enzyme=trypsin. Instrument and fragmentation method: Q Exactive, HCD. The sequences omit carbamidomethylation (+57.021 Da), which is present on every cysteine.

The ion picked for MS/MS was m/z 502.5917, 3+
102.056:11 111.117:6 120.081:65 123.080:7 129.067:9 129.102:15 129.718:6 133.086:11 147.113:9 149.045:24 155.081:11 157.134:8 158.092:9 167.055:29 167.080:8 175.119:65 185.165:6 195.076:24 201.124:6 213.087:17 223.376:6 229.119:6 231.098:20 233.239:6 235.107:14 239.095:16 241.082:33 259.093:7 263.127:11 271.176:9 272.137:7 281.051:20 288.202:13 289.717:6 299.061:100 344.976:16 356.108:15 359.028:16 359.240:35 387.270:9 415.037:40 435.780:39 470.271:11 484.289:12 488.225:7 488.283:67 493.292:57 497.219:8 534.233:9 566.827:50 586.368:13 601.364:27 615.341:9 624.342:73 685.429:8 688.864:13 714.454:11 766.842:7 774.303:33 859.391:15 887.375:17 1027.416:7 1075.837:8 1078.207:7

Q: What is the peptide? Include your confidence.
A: EEDFDRLLEALR (0.99)

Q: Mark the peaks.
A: 175.119: y1, 288.202: y2, 359.240: y3, 488.283: y4, 601.364: y5, 714.454: y6, 435.780: y7++, 493.292: y8++, 566.827: y9++, 624.342: y10++, 688.864: y11++, 259.093: b2, 158.092: y1-NH3, 271.176: y2-NH3, 470.271: y4-H2O, 484.289: y8-H2O++, 615.341: y10-H2O++, 241.082: b2-H2O, 356.108: b3-H2O, 774.303: b6-H2O, 102.056: a1, 231.098: a2, 272.137: int DR, 534.233: int DFDR, 120.081: immonium F

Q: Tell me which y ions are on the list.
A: y1, y2, y3, y4, y5, y6, y7, y8, y9, y10 and y11.